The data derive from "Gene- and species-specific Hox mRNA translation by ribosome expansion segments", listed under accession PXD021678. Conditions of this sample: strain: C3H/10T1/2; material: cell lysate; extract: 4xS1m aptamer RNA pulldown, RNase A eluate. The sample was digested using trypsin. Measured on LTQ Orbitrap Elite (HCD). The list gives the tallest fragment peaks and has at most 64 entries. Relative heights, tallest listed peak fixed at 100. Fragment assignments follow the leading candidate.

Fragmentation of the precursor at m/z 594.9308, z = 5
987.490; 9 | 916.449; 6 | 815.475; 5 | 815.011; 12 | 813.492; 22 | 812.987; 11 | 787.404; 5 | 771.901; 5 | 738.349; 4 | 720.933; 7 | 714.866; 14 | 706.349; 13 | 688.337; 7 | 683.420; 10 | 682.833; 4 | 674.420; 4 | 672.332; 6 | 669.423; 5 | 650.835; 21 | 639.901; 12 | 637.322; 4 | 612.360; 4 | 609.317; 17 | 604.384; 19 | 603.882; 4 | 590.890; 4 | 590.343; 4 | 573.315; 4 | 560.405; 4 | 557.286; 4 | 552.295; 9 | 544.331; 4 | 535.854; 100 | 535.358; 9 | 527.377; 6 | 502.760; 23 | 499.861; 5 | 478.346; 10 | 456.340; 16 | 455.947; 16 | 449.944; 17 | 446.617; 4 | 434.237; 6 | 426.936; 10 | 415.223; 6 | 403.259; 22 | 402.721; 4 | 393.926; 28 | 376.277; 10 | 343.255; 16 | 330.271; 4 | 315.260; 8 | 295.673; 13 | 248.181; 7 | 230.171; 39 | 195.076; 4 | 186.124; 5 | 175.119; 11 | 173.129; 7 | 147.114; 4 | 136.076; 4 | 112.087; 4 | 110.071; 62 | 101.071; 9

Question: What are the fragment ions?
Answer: 101.071 immonium Q, 110.071 immonium H, 112.087 immonium R-17, 175.119 y1, 230.171 tag ion, 295.673 y5^2+, 315.260 a1, 343.255 b1, 402.721 y7^2+, 403.259 b7^3+, 426.936 b8^3+, 434.237 y4, 455.947 b9^3+, 456.340 b2, 502.760 y9^2+, 527.377 b3, 535.854 b6^2+, 544.331 int. AK[+229.1629]D, 552.295 y10^2+, 573.315 y5-17, 590.343 y5, 604.384 b7^2+, 609.317 y11^2+, 639.901 b8^2+, 650.835 y12-64^2+, 682.833 y12^2+, 683.420 b9^2+, 688.337 y6-17, 738.349 y13-17^2+, 787.404 y7-17, 916.449 y8-17, 987.490 y9-17

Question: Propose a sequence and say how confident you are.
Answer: [+229.1629]-IIAAK[+229.1629]DHASIQM[+15.9949]NVAEVDRTTGR
P(correct): 0.99

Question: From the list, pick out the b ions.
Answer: b1, b2, b3, b6, b7, b8 and b9.

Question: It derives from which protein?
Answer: Small ribosomal subunit protein eS21 (Rps21, Q9CQR2), residues 23 to 45 (other genes whose proteins hold it: 1).

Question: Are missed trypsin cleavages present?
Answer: Yes; the enzyme missed 2, after K5 and R19.

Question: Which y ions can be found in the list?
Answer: y1, y4, y5, y7, y9, y10, y11 and y12.